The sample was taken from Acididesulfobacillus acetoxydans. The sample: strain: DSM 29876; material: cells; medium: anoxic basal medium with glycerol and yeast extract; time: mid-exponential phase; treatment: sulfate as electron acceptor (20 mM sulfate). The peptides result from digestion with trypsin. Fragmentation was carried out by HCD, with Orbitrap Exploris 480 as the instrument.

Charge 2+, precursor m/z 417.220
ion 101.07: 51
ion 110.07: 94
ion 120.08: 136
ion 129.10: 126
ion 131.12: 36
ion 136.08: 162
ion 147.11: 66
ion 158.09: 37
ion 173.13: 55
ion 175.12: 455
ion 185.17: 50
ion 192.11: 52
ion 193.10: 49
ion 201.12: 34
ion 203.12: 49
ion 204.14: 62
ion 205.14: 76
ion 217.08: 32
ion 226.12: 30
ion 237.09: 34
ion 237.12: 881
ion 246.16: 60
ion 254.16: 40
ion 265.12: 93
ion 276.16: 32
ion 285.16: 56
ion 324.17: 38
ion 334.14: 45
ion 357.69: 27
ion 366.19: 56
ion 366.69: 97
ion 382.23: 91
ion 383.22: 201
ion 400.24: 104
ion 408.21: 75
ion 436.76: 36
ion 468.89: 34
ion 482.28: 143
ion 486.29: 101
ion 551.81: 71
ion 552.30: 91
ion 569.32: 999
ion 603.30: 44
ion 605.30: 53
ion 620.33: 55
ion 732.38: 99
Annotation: y1 +R 175.12; y2 +A 246.16; y3 +H 383.22; y4 +V 482.28; y5 +S 569.32; y5++ 285.16; y6 +Y 732.38; y6++ 366.69; b2 +TY 265.12; y1-NH3 158.09; y3-NH3 366.19; y5-H2O++ 276.16; y6-H2O++ 357.69; b3-H2O 334.14; a2 237.12; p-H2O++ 408.21; internal-SVH 324.17; immonium H 110.07; immonium Y 136.08
Shortlist:
- TYSVHAR: high
Elemental formula: C36H56N12O11; Backbone bonds with an ion: 6 of 6; Protein: Large ribosomal subunit protein bL9 (rplI, A0A8S0Y1P9); Residues the ladder does not order: none